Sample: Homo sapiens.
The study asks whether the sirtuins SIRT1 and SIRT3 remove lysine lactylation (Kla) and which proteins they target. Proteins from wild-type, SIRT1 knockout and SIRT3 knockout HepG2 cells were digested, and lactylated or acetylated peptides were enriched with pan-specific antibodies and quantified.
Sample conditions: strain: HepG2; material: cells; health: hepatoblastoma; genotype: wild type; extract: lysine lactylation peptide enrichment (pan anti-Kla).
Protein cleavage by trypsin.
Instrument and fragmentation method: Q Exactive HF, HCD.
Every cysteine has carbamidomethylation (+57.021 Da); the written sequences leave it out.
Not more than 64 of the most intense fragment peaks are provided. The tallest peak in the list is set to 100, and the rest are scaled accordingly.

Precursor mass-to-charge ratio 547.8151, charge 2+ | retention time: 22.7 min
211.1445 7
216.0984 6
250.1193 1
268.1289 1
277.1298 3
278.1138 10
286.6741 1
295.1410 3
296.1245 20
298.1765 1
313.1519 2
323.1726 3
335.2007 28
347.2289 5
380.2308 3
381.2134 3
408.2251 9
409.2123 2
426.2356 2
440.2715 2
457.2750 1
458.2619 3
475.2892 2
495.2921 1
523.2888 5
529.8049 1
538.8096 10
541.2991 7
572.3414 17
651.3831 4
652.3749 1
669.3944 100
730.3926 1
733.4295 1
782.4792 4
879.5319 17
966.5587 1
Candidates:
1. QSPLPPQK(lac)K, probable
Bonds covered: 7 of 8; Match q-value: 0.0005; From protein: Protein SET (SET, Q01105); Position in protein: 6-14; Species: Homo sapiens; Neutral mass: 1093.616 Da
Fragment ions: 347.23 y2, 475.29 y3, 572.34 y4, 286.67 y4 2+, 669.39 y5, 335.20 y5 2+, 782.48 y6, 879.53 y7, 440.27 y7 2+, 966.56 y8, 216.10 b2, 313.15 b3, 426.24 b4, 523.29 b5, 457.28 y3-H2O, 458.26 y3-NH3, 295.14 b3-H2O, 296.12 b3-NH3, 408.23 b4-H2O, 409.21 b4-NH3, 730.39 b7-H2O, 495.29 a5, 538.81 precursor-H2O 2+, 211.14 internal-PL, 298.18 internal-SPL, 323.17 internal-PPQ, 733.43 internal-PLPPQK(lac)